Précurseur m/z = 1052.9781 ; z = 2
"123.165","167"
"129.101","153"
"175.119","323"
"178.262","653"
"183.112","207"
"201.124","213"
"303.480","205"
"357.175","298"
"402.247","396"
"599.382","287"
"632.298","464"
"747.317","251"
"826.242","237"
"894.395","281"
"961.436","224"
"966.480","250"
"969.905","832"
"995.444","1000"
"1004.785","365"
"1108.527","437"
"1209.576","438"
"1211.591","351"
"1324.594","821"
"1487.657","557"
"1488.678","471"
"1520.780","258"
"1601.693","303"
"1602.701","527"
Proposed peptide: LDQFNYDTLTFDDDLNR
Estimated confidence: high, 99%
PTMs: none | Chemical formula: C92H133N23O34 | Calculated monoisotopic mass: 2103.9385 Da | Precursor error: +1.5 ppm | Backbone bonds with an ion: 12 of 16 | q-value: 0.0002 | Order not fixed by the main ion series: L1-Q3, L15-N16
Assigned peaks: 175.119 -> y1, 201.124 -> a2, 357.175 -> b3, 402.247 -> y3, 632.298 -> y5, 747.317 -> y6, 894.395 -> y7, 995.444 -> y8, 1108.527 -> y9, 1209.576 -> y10, 1324.594 -> y11, 1487.657 -> y12, 1601.693 -> y13, 1602.701 -> y13 13C

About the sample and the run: Conditions of this sample: organism: Saccharomyces cerevisiae. Protein digestion was performed with trypsin. Tandem mass spectra were obtained by HCD.